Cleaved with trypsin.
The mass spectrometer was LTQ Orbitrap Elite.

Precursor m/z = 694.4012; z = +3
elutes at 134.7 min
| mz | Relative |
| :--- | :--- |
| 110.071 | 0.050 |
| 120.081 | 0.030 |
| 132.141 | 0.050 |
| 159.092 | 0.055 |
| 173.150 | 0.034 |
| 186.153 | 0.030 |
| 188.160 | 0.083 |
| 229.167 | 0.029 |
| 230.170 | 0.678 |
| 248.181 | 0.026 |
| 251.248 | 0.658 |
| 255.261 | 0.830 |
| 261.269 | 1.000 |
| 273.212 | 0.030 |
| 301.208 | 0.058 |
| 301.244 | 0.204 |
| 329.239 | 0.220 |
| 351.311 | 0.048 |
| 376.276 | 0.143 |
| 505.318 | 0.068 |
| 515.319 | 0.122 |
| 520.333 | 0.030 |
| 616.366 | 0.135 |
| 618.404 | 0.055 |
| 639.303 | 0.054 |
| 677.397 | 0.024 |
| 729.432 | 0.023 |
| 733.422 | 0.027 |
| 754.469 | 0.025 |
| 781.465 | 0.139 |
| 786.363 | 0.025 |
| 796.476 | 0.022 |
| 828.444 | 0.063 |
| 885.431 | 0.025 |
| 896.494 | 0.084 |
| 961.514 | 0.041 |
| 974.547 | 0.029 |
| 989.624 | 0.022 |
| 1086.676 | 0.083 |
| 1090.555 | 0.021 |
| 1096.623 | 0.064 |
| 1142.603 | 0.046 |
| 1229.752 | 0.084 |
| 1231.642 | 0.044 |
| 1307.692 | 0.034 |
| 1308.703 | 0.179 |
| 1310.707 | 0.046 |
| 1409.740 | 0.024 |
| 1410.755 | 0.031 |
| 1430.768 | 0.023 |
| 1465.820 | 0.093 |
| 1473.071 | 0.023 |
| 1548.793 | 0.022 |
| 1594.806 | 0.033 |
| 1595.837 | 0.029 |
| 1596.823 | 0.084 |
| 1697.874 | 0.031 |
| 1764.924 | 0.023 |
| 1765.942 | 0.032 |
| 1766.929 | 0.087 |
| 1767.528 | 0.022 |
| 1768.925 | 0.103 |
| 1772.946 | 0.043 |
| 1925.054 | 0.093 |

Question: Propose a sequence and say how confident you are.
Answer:
1) [+229.1629]-VWTPDK[+229.1629]DYLEK[+229.1629] [99%]

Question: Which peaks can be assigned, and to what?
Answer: 230.170 [intact tag], 329.239 [b1], 301.244 [a1], 376.276 [y1], 781.465 [y4], 616.366 [b3], 515.319 [b2], 1465.820 [y8], 896.494 [y5], 505.318 [y2], 828.444 [b5], 618.404 [y3], 159.092 [imm(W)], 961.514 [int PDK[+229.1629]DYL], 733.422 [y8++]

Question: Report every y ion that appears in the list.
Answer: y1, y2, y3, y4, y5 and y8.

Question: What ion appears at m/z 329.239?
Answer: The ion observed at m/z 329.239 is b1. It represents the first residue (V), charge 1+.

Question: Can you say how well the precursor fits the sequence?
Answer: Referenced to the computed m/z of 694.4011, the error is +0.2 ppm.

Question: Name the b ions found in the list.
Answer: b1, b2, b3 and b5.